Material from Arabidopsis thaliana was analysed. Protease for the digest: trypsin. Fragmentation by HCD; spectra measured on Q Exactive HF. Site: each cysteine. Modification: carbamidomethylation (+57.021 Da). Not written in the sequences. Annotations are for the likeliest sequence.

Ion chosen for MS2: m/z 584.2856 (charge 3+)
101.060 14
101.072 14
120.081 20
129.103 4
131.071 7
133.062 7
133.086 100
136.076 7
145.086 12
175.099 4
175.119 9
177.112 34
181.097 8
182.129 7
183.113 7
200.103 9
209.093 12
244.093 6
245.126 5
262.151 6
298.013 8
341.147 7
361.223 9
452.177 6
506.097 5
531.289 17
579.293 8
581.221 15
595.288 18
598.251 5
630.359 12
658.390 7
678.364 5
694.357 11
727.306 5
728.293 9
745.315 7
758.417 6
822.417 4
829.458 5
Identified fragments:
F immonium: 120.081
y5: 595.288
y5-CH4SO: 531.289
b5-NH3: 581.221
a1: 101.072
b2-NH3: 209.093
y6-CH4SO: 630.359
y6: 694.357
y1: 175.119
b6-NH3: 728.293
y3: 361.223
b6: 745.315
b3: 341.147
b4-NH3: 452.177
y2: 262.151
y7-CH4SO: 758.417
b6-H2O: 727.306
b5: 598.251
y2-NH3: 245.126
y8-CH4SO: 829.458
y7: 822.417
Plausible peptides: {"QPDQEFLAQVSM(+15.99)VSR": "likely", "QPNEEFLAQVSM(+15.99)VSR": "long shot", "QPDQEFLSQVSMVSR": "long shot"}
Precursor neutral mass: 1749.835 Da